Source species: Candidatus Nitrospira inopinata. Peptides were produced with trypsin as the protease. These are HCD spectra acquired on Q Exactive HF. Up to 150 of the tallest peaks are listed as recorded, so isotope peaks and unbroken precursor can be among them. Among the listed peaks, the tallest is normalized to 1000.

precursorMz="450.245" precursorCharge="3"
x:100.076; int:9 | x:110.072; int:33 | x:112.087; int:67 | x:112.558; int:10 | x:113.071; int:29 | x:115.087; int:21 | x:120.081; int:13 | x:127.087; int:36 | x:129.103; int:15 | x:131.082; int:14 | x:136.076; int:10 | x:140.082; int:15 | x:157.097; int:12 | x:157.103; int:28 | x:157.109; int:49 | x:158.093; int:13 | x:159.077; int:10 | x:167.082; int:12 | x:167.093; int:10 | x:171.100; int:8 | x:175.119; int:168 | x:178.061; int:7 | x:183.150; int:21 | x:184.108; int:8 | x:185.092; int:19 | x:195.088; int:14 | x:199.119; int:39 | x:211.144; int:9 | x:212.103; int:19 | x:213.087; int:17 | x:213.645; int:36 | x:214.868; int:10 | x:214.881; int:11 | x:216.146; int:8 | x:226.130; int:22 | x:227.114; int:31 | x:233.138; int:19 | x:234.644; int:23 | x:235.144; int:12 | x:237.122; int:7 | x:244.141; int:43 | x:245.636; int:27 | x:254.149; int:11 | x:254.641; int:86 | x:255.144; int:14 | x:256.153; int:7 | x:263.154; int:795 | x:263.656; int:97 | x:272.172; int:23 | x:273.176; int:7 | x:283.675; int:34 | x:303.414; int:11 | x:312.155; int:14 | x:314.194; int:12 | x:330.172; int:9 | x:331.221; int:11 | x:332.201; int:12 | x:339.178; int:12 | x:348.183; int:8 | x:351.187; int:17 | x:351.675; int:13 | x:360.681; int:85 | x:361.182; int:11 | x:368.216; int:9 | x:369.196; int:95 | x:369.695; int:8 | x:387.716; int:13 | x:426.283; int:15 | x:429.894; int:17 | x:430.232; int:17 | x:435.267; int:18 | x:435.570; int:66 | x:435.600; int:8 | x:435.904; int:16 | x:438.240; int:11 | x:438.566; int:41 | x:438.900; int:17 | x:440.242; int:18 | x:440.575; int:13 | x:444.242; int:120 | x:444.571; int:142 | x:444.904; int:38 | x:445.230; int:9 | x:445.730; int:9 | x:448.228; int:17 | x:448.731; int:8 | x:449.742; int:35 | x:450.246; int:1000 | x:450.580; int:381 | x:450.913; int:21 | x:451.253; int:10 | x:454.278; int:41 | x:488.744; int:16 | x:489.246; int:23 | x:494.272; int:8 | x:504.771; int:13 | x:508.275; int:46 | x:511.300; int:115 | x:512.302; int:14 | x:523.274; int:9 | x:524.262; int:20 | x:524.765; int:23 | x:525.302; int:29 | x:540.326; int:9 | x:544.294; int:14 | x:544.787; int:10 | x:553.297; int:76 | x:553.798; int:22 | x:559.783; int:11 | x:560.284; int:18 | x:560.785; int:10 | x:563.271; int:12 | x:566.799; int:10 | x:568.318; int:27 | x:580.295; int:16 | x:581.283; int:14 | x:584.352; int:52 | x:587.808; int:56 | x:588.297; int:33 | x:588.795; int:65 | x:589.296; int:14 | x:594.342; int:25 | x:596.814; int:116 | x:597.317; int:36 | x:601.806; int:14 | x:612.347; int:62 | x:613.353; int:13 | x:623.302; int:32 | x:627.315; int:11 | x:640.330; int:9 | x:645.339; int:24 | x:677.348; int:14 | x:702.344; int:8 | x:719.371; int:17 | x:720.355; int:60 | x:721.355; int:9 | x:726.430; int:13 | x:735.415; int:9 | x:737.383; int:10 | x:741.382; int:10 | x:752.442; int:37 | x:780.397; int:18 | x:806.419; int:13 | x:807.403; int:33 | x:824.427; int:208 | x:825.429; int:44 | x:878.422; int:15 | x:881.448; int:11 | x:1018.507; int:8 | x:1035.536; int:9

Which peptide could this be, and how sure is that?
- RSPIGTPDGHRR: 0.99

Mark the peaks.
H immonium at 110.072, R-NH3 immonium at 112.087, int. GT-CO at 131.082, int. SP-CO at 157.097, y1-H2O at 157.109, y1-NH3 at 158.093, int. GT at 159.077, int. SP-H2O at 167.082, int. GH-CO at 167.093, b3++ at 171.100, y1 at 175.119, int. PI-CO at 183.150, int. SP at 185.092, int. GH at 195.088, int. PI at 211.144, int. PD at 213.087, a2 at 216.146, b2-H2O at 226.130, b2-NH3 at 227.114, y3++ at 234.644, y3++ isotope at 235.144, b2 at 244.141, y4-NH3++ at 254.641, y4-NH3++ isotope at 255.144, b5++ at 256.153, y4++ at 263.154, y4++ isotope at 263.656, y5-NH3++ at 312.155, y2-NH3 at 314.194, y2 at 331.221, int. GHR at 351.187, y6-NH3++ at 360.681, y6-NH3++ isotope at 361.182, y6++ at 369.196, y6++ isotope at 369.695, a4 at 426.283, prec-H2O+++ at 444.242, prec-NH3+++ at 444.571, prec-NH3+++ isotope at 444.904, y8++ at 448.228, y8++ isotope at 448.731, prec+++ at 450.246, prec+++ isotope at 450.580, prec+++ 2nd isotope at 450.913, b4 at 454.278, b5-NH3 at 494.272, y9++ at 504.771, y4-NH3 at 508.275, b5 at 511.300, b5 isotope at 512.302, y4 at 525.302, y10-H2O++ at 544.294, y10-NH3++ at 544.787, y10++ at 553.297, y10++ isotope at 553.798, int. PDGHR at 563.271, a6 at 584.352, b11++ at 587.808, y11-NH3++ at 588.297, b6-H2O at 594.342, y11++ at 596.814, y11++ isotope at 597.317, b6 at 612.347, b6 isotope at 613.353, y5-NH3 at 623.302, y5 at 640.330, y6-H2O at 719.371, y6-NH3 at 720.355, y6-NH3 isotope at 721.355, y6 at 737.383, b8-H2O at 806.419, b8-NH3 at 807.403, b8 at 824.427, b8 isotope at 825.429, y8-NH3 at 878.422, b9 at 881.448, b10 at 1018.507

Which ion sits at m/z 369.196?
At m/z 369.196: y6++, corresponding to the last 6 residues (PDGHRR), charge 2+.

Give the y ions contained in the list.
y1, y2, y3, y4, y5, y6, y8, y9, y10 and y11.

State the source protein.
50S ribosomal protein L30 (rpmD, A0A0S4KWD4), residues 23 to 34.